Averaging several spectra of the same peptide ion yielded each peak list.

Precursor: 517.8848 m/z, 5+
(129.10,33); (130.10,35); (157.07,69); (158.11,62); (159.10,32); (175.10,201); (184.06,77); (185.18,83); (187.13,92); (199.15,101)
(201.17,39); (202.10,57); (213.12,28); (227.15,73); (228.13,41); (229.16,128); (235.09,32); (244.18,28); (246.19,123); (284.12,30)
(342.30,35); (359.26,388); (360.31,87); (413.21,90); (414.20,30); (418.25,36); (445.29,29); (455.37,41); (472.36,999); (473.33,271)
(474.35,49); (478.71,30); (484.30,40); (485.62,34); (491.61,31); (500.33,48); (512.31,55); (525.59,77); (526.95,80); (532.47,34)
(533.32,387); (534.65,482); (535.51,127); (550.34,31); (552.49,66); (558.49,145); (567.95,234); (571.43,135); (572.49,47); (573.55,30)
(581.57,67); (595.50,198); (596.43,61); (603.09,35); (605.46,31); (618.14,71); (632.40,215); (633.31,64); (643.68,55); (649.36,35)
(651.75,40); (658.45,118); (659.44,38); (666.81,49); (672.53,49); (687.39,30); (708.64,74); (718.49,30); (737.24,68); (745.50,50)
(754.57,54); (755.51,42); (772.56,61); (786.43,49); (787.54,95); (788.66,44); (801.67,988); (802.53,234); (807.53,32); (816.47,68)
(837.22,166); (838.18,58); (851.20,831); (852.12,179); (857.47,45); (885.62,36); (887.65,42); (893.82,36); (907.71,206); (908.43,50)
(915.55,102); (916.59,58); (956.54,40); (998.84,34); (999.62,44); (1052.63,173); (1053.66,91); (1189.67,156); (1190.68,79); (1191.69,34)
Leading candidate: RGGFDVLAVHHPEGEVINSVIIAR (prob. 99%)
Calculated mass: 2584.3874 Da | Explained intensity: 64% | Order taken from the database: R1-F4, P12-E15
Explained peaks: 175.10 y1; 229.16 y2-NH3; 246.19 y2; 342.30 y3-NH3; 359.26 y3; 360.31 y3 M+1; 418.25 b4; 455.37 y4-NH3; 472.36 y4; 473.33 y4 M+1; 533.32 b5; 534.65 b15³⁺; 567.95 b16³⁺; 571.43 y5; 572.49 y5 M+1; 595.50 b11²⁺; 632.40 b6; 633.31 b6 M+1; 658.45 y6; 659.44 y6 M+1; 745.50 b7; 772.56 y7; 801.67 b15²⁺; 816.47 b8; 851.20 b16²⁺; 907.71 b17²⁺; 915.55 b9; 916.59 b9 M+1; 1052.63 b10; 1053.66 b10 M+1; 1189.67 b11; 1190.68 b11 M+1

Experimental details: The biological material was derived from Zea mays. Fragment ions were generated by HCD. Fragment masses are of low resolution, good to about 0.5 m/z.